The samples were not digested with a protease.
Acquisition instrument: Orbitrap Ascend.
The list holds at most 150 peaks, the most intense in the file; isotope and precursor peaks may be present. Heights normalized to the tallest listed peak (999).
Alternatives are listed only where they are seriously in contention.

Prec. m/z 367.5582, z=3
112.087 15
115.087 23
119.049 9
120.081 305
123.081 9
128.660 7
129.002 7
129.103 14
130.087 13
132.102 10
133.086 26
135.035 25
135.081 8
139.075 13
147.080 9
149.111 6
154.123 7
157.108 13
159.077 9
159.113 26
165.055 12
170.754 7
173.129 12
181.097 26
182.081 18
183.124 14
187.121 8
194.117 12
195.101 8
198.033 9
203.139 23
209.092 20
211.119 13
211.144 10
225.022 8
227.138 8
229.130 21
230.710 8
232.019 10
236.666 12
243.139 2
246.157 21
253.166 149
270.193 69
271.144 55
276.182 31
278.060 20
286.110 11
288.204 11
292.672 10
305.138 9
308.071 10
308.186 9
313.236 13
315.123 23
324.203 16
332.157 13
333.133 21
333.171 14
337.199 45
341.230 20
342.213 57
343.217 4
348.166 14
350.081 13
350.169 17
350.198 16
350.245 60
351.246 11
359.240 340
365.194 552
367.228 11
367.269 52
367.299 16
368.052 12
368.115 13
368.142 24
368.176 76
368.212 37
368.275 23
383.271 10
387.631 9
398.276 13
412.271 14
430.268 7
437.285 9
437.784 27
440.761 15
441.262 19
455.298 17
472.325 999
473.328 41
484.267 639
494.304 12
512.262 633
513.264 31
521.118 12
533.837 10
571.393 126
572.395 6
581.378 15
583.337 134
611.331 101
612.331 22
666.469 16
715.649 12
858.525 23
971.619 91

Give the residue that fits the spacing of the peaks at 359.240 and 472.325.
The spacing of 113.085 matches leucine or isoleucine (L/I), whose residue mass is 113.084.

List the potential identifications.
#1 EPRFVLRAL, probability 99%

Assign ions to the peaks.
112.087 imm R-NH3, 120.081 imm F, 132.102 y1, 203.139 y2, 209.092 b2-H2O, 236.666 y4^2+, 270.193 internal-LR, 341.230 y3-H2O, 342.213 y3-NH3, 343.217 y3-NH3 isotope, 359.240 y3, 365.194 b3-H2O, 437.784 y7^2+, 440.761 b7-H2O^2+, 455.298 y4-NH3, 472.325 y4, 473.328 y4 isotope, 512.262 b4-H2O, 513.264 b4-H2O isotope, 571.393 y5, 572.395 y5 isotope, 611.331 b5-H2O, 612.331 b5-H2O isotope, 971.619 y8

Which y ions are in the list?
y1, y2, y3, y4, y5, y7 and y8.

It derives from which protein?
26S proteasome non-ATPase regulatory subunit 3 (PSMD3, O43242), residues 90 to 98.